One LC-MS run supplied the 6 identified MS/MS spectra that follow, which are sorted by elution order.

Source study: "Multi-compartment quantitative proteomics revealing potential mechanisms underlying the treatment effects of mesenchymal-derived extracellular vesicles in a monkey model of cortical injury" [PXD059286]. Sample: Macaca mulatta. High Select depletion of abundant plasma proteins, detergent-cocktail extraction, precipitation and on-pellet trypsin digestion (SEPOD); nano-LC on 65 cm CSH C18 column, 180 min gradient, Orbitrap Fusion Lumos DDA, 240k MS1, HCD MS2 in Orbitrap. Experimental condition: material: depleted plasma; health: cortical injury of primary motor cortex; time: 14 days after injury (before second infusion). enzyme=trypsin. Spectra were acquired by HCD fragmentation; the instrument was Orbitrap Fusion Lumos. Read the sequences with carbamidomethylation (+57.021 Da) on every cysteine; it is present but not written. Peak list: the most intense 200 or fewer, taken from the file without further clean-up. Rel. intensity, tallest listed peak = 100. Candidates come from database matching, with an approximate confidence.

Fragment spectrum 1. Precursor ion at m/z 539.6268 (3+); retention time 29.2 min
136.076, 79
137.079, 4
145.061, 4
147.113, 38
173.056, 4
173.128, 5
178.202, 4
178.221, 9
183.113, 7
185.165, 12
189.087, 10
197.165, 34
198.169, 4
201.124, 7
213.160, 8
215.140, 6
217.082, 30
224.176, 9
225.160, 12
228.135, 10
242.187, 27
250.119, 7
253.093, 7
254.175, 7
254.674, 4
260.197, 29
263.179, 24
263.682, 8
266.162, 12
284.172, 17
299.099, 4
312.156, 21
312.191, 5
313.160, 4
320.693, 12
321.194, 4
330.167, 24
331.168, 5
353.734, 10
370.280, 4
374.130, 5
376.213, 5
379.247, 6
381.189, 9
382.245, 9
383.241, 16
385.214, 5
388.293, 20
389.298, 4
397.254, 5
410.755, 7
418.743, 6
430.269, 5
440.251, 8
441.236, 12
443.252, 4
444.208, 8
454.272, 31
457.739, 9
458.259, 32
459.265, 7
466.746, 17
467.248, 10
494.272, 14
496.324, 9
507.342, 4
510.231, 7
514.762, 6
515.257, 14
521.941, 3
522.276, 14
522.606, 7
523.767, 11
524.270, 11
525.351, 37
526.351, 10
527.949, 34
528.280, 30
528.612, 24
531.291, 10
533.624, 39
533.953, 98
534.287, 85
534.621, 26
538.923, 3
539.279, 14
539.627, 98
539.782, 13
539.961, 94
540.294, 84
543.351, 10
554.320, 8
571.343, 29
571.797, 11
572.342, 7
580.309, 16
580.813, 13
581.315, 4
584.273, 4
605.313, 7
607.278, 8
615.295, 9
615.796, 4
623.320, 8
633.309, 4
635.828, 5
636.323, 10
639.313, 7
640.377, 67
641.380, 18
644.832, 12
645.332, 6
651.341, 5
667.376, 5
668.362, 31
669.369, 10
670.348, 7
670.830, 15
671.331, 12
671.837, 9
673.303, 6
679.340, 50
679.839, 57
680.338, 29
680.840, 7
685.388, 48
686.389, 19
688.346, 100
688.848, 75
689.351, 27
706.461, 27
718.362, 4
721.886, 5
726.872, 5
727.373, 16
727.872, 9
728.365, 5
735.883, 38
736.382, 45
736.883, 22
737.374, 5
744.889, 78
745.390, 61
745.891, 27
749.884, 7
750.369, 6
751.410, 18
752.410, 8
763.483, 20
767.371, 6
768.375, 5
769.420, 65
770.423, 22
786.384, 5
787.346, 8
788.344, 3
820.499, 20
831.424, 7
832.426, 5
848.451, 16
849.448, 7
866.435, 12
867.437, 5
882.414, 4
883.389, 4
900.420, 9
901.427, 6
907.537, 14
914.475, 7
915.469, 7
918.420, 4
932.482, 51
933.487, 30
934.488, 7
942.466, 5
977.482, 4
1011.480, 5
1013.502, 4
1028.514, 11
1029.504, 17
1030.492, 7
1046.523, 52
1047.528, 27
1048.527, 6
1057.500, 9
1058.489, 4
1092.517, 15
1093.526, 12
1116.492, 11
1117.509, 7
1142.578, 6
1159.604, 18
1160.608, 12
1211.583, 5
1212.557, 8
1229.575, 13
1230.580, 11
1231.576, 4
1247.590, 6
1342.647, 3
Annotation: 147.113 -> y1, 260.197 -> y2, 388.293 -> y3, 525.351 -> y4, 263.179 -> y4++, 640.377 -> y5, 320.693 -> y5++, 769.420 -> y6, 385.214 -> y6++, 932.482 -> y7, 466.746 -> y7++, 1046.523 -> y8, 523.767 -> y8++, 1159.604 -> y9, 580.309 -> y9++, 644.832 -> y10++, 688.346 -> y11++, 744.889 -> y12++, 242.187 -> b2, 458.259 -> b4, 571.343 -> b5, 685.388 -> b6, 848.451 -> b7, 1092.517 -> b9, 1229.575 -> b10, 615.295 -> b10++, 679.340 -> b11++, 735.883 -> b12++, 370.280 -> y3-H2O, 507.342 -> y4-H2O, 751.410 -> y6-H2O, 376.213 -> y6-H2O++, 914.475 -> y7-H2O, 457.739 -> y7-H2O++, 1028.514 -> y8-H2O, 1029.504 -> y8-NH3, 514.762 -> y8-H2O++, 515.257 -> y8-NH3++, 1142.578 -> y9-NH3, 571.797 -> y9-NH3++, 635.828 -> y10-H2O++, 636.323 -> y10-NH3++, 679.839 -> y11-NH3++, 736.382 -> y12-NH3++, 224.176 -> b2-H2O, 225.160 -> b2-NH3, 312.191 -> b3-NH3, 440.251 -> b4-H2O, 441.236 -> b4-NH3, 554.320 -> b5-NH3, 667.376 -> b6-H2O, 668.362 -> b6-NH3, 831.424 -> b7-NH3, 1212.557 -> b10-NH3, 670.830 -> b11-NH3++, 726.872 -> b12-H2O++, 727.373 -> b12-NH3++, 430.269 -> a4, 543.351 -> a5, 533.624 -> parent-H2O+++, 533.953 -> parent-NH3+++, 539.627 -> parent+++, 173.128 -> internal LS-CO, 183.113 -> internal LS-H2O, 189.087 -> internal SE-CO, 201.124 -> internal LS, 217.082 -> internal SE, 228.135 -> internal IN, 253.093 -> internal DH, 266.162 -> internal HK, 312.156 -> internal LSE-H2O, 330.167 -> internal LSE, 379.247 -> internal HKL, 381.189 -> internal DHK, 443.252 -> internal LSEI, 444.208 -> internal SEIN, 494.272 -> internal DHKL, 510.231 -> internal EDHK, 136.076 -> Imm-Y, 137.079 -> Imm-Y M+1, 263.682 -> y4++ M+1, 313.160 -> internal LSE-H2O M+1, 321.194 -> y5++ M+1, 331.168 -> internal LSE M+1, 389.298 -> y3 M+1, 459.265 -> b4 M+1, 467.248 -> y7++ M+1, 524.270 -> y8++ M+1, 526.351 -> y4 M+1, 534.287 -> parent-NH3+++ M+1, 534.621 -> parent-NH3+++ M+2, 539.961 -> parent+++ M+1, 540.294 -> parent+++ M+2, 572.342 -> b5 M+1, 580.813 -> y9++ M+1, 581.315 -> y9++ M+2, 615.796 -> b10++ M+1, 641.380 -> y5 M+1, 645.332 -> y10++ M+1, 669.369 -> b6-NH3 M+1, 671.331 -> b11-NH3++ M+1, 671.837 -> b11-NH3++ M+2, 680.338 -> y11-NH3++ M+1, 680.840 -> y11-NH3++ M+2, 686.389 -> b6 M+1, 688.848 -> y11++ M+1, 689.351 -> y11++ M+2, 727.872 -> b12-NH3++ M+1, 736.883 -> y12-NH3++ M+1, 745.390 -> y12++ M+1, 745.891 -> y12++ M+2, 752.410 -> y6-H2O M+1, 770.423 -> y6 M+1, 832.426 -> b7-NH3 M+1, 849.448 -> b7 M+1, 933.487 -> y7 M+1, 934.488 -> y7 M+2, 1047.528 -> y8 M+1, 1048.527 -> y8 M+2, 1093.526 -> b9 M+1, 1160.608 -> y9 M+1, 1230.580 -> b10 M+1, 1231.576 -> b10 M+2
Sequence: KLSEINYEDHKLK, 99%
Modifications: none | Elemental formula: C72H117N19O23 | Error: +1.0 ppm

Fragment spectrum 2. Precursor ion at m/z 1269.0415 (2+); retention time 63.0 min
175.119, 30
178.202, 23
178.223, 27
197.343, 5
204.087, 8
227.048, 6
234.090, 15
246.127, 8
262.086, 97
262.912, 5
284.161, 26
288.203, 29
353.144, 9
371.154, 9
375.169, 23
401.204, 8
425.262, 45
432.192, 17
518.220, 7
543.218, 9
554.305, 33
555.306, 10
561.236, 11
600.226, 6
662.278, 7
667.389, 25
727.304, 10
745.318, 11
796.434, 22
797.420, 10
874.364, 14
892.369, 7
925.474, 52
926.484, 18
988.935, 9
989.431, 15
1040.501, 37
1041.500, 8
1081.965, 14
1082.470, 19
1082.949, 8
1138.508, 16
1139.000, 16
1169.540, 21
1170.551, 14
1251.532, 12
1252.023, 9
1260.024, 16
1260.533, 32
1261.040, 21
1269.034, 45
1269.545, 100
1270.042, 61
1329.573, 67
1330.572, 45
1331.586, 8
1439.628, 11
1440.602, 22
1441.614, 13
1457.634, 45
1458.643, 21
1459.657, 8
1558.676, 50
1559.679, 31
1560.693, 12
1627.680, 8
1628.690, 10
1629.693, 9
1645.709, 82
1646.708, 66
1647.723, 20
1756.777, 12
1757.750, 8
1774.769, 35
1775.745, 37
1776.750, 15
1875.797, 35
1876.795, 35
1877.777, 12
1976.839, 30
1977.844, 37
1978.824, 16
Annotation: 175.119 -> y1, 288.203 -> y2, 425.262 -> y3, 554.305 -> y4, 667.389 -> y5, 796.434 -> y6, 925.474 -> y7, 1040.501 -> y8, 1169.540 -> y9, 1329.573 -> y10, 1457.634 -> y11, 1558.676 -> y12, 1645.709 -> y13, 1774.769 -> y14, 1875.797 -> y15, 1976.839 -> y16, 988.935 -> y16++, 1081.965 -> y18++, 1138.508 -> y19++, 262.086 -> b2, 375.169 -> b3, 432.192 -> b4, 561.236 -> b5, 662.278 -> b6, 892.369 -> b8, 1439.628 -> y11-H2O, 1440.602 -> y11-NH3, 1627.680 -> y13-H2O, 1628.690 -> y13-NH3, 1757.750 -> y14-NH3, 543.218 -> b5-H2O, 745.318 -> b7-H2O, 874.364 -> b8-H2O, 234.090 -> a2, 1260.024 -> parent-H2O++, 1260.533 -> parent-NH3++, 1269.034 -> parent++, 401.204 -> internal IGET, 555.306 -> y4 M+1, 926.484 -> y7 M+1, 989.431 -> y16++ M+1, 1041.500 -> y8 M+1, 1082.470 -> y18++ M+1, 1139.000 -> y19++ M+1, 1170.551 -> y9 M+1, 1261.040 -> parent-NH3++ M+1, 1269.545 -> parent++ M+1, 1270.042 -> parent++ M+2, 1330.572 -> y10 M+1, 1331.586 -> y10 M+2, 1441.614 -> y11-NH3 M+1, 1458.643 -> y11 M+1, 1459.657 -> y11 M+2, 1559.679 -> y12 M+1, 1560.693 -> y12 M+2, 1629.693 -> y13-NH3 M+1, 1646.708 -> y13 M+1, 1647.723 -> y13 M+2, 1876.795 -> y15 M+1, 1977.844 -> y16 M+1
Sequence: TCIGETTESTQCEDEELEHLR, 99%
Modifications: only the fixed ones | Elemental formula: C100H161N29O44S2 | Error: -0.4 ppm

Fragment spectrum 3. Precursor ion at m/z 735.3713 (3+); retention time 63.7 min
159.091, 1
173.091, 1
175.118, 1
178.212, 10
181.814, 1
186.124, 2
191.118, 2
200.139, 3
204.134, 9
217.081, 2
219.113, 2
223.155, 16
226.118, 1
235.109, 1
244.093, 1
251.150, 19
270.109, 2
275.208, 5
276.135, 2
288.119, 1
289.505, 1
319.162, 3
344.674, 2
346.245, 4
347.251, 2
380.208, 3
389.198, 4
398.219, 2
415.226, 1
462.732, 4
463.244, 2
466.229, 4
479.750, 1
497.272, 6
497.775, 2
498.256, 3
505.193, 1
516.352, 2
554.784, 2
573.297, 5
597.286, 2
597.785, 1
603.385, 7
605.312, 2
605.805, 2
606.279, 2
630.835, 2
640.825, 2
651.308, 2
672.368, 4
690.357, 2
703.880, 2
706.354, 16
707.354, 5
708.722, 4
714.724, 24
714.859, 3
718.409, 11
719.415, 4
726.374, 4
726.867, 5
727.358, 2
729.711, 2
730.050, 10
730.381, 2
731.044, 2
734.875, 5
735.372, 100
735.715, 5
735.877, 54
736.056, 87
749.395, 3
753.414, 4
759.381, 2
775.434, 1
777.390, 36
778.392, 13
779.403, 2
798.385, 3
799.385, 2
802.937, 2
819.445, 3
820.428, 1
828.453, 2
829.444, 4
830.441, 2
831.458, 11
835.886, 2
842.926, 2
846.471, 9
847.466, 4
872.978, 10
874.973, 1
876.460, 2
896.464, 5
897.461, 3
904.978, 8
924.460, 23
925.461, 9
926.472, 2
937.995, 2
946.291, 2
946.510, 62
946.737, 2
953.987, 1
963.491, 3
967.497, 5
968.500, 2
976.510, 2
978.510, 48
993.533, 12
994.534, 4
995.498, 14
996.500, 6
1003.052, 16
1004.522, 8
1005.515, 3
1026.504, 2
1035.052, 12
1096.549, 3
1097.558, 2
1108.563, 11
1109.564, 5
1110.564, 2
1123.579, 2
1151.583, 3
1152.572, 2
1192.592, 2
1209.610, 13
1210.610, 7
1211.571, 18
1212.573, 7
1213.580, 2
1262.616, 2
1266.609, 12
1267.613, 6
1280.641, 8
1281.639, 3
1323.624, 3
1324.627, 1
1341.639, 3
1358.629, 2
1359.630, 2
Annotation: 275.208 -> y2, 346.245 -> y3, 516.352 -> y5, 603.385 -> y6, 718.409 -> y7, 846.471 -> y8, 993.533 -> y9, 497.272 -> y9++, 1108.563 -> y10, 554.784 -> y10++, 1209.610 -> y11, 605.312 -> y11++, 1280.641 -> y12, 640.825 -> y12++, 706.354 -> b6, 777.390 -> b7, 389.198 -> b7++, 924.460 -> b8, 462.732 -> b8++, 995.498 -> b9, 498.256 -> b9++, 1096.549 -> b10, 1211.571 -> b11, 606.279 -> b11++, 1358.629 -> b12, 828.453 -> y8-H2O, 829.444 -> y8-NH3, 415.226 -> y8-NH3++, 976.510 -> y9-NH3, 1192.592 -> y11-NH3, 1262.616 -> y12-H2O, 344.674 -> b6-H2O++, 759.381 -> b7-H2O, 597.286 -> b11-H2O++, 835.886 -> b15-H2O++, 749.395 -> a7, 896.464 -> a8, 967.497 -> a9, 735.372 -> parent+++, 270.109 -> internal SEA-H2O, 288.119 -> internal SEA, 347.251 -> y3 M+1, 497.775 -> y9++ M+1, 597.785 -> b11-H2O++ M+1, 707.354 -> b6 M+1, 719.415 -> y7 M+1, 778.392 -> b7 M+1, 830.441 -> y8-NH3 M+1, 897.461 -> a8 M+1, 925.461 -> b8 M+1, 968.500 -> a9 M+1, 994.534 -> y9 M+1, 996.500 -> b9 M+1, 1097.558 -> b10 M+1, 1109.564 -> y10 M+1, 1110.564 -> y10 M+2, 1210.610 -> y11 M+1, 1212.573 -> b11 M+1, 1213.580 -> b11 M+2, 1281.639 -> y12 M+1, 1359.630 -> b12 M+1
Sequence: RLYGSEAFATDFQDSAVAKK, 99%
Modifications: none | Elemental formula: C98H150N26O32 | Error: +0.5 ppm

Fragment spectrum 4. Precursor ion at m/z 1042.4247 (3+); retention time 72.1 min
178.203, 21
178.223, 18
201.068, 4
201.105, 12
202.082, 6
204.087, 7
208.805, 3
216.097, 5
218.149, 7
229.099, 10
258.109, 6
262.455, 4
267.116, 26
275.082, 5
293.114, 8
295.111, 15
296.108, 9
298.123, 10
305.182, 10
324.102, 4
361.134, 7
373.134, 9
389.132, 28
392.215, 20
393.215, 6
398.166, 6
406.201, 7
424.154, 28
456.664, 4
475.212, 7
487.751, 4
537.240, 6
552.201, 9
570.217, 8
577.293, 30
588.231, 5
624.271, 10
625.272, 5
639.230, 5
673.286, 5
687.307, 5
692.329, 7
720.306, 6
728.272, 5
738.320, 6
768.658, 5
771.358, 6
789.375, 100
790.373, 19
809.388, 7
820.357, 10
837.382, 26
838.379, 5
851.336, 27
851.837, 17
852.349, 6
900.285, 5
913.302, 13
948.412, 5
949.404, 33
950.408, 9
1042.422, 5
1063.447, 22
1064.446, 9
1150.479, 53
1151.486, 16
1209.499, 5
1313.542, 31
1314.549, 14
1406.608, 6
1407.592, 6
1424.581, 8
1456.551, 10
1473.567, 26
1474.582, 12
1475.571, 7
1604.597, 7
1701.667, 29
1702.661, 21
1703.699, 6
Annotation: 218.149 -> y2, 305.182 -> y3, 392.215 -> y4, 577.293 -> y6, 692.329 -> y7, 789.375 -> y8, 949.404 -> y9, 475.212 -> y9++, 1063.447 -> y10, 1150.479 -> y11, 1313.542 -> y12, 1473.567 -> y13, 1604.597 -> y14, 1701.667 -> y15, 851.336 -> y15++, 295.111 -> b2, 424.154 -> b3, 537.240 -> b4, 624.271 -> b5, 738.320 -> b6, 837.382 -> b7, 1209.499 -> b10, 771.358 -> y8-H2O, 1456.551 -> y13-NH3, 720.306 -> b6-H2O, 820.357 -> b7-NH3, 948.412 -> b8-NH3, 267.116 -> a2, 809.388 -> a7, 1042.422 -> parent+++, 201.105 -> internal PM-CO, 202.082 -> internal SN, 216.097 -> internal SQ, 229.099 -> internal PM, 258.109 -> internal QE, 275.082 -> internal NC, 293.114 -> internal YE, 296.108 -> internal CY-CO, 324.102 -> internal CY, 373.134 -> internal QED, 389.132 -> internal PMC, 398.166 -> internal PDGQ, 639.230 -> internal PMCYS, 393.215 -> y4 M+1, 625.272 -> b5 M+1, 790.373 -> y8 M+1, 838.379 -> b7 M+1, 851.837 -> y15++ M+1, 950.408 -> y9 M+1, 1064.446 -> y10 M+1, 1151.486 -> y11 M+1, 1314.549 -> y12 M+1, 1474.582 -> y13 M+1, 1702.661 -> y15 M+1
Sequence: MYELSNVQEDSQPMCYSNCPDGQSSAK, 99%
Modifications: only the fixed ones | Elemental formula: C126H193N35O50S4 | Error: +0.1 ppm

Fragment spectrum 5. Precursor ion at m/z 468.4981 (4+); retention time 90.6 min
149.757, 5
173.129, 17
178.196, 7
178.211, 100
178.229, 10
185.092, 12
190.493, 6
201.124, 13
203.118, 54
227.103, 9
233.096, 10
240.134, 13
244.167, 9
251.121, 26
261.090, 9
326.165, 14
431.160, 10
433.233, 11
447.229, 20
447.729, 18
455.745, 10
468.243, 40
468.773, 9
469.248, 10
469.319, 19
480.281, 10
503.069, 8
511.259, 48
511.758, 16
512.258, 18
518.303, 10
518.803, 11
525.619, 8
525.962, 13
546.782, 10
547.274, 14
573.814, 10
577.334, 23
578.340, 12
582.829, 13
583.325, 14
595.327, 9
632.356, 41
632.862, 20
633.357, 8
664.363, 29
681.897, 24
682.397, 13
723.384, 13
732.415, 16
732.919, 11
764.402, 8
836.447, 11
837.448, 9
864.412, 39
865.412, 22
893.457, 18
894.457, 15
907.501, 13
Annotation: 595.327 -> y4, 723.384 -> y5, 836.447 -> y6, 907.501 -> y7, 518.303 -> y8++, 582.829 -> y9++, 632.356 -> y10++, 681.897 -> y11++, 732.415 -> y12++, 573.814 -> y9-H2O++, 251.121 -> a2, 518.803 -> y8++ M+1, 632.862 -> y10++ M+1, 682.397 -> y11++ M+1, 732.919 -> y12++ M+1, 837.448 -> y6 M+1
Sequence: FMETVVEKALQEYRK, 99%
Modifications: none | Elemental formula: C84H135N21O25S | Error: -1.4 ppm

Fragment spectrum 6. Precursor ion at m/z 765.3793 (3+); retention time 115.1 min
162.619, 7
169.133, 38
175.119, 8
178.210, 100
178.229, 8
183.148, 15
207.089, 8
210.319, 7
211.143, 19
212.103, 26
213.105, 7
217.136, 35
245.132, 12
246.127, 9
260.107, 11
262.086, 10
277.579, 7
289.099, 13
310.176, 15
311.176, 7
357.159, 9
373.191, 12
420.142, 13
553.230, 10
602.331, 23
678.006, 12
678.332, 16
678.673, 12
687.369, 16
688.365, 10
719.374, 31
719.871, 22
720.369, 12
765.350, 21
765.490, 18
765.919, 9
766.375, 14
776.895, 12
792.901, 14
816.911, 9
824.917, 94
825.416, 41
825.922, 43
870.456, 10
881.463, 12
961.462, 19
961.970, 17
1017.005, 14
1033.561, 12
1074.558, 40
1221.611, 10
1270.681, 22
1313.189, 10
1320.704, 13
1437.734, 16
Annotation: 310.176 -> y2, 1437.734 -> y12, 719.374 -> y12++, 824.917 -> y14++, 881.463 -> y15++, 245.132 -> b2, 373.191 -> b3, 687.369 -> y12-CH4SO++, 217.136 -> a2, 553.230 -> internal PNPED, 719.871 -> y12++ M+1, 720.369 -> y12++ M+2, 825.416 -> y14++ M+1, 825.922 -> y14++ M+2
Sequence: LMQCLPNPEDVKM(+15.99)ALEVYK, 90%
Modifications: oxidation on M13 | Elemental formula: C100H164N24O31S3 | Error: +0.2 ppm